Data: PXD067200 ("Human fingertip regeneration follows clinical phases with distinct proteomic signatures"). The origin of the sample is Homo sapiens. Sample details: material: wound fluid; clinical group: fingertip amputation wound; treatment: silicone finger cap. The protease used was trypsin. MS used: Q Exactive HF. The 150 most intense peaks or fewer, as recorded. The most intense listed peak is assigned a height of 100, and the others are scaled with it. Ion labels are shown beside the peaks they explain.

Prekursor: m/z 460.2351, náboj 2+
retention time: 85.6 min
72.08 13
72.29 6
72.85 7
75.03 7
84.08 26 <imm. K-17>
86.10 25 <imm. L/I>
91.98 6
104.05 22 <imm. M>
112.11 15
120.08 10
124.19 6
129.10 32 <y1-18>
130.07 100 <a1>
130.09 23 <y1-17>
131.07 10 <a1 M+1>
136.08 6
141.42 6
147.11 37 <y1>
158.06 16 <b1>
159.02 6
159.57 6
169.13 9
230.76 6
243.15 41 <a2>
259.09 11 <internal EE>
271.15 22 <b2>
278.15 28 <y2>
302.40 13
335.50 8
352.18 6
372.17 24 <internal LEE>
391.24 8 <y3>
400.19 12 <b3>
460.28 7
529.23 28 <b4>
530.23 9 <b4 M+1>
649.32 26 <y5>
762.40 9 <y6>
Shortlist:
1) [+26.0157]-MLEEIMK (prob. 90%)
Calculated monoisotopic mass: 918.4555 Da
Backbone bonds with an ion: 6 of 6
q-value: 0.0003
Protein: Fibrinogen gamma chain (FGG, P02679)
Protein's organism: Homo sapiens
Measured neutral mass: 918.456 Da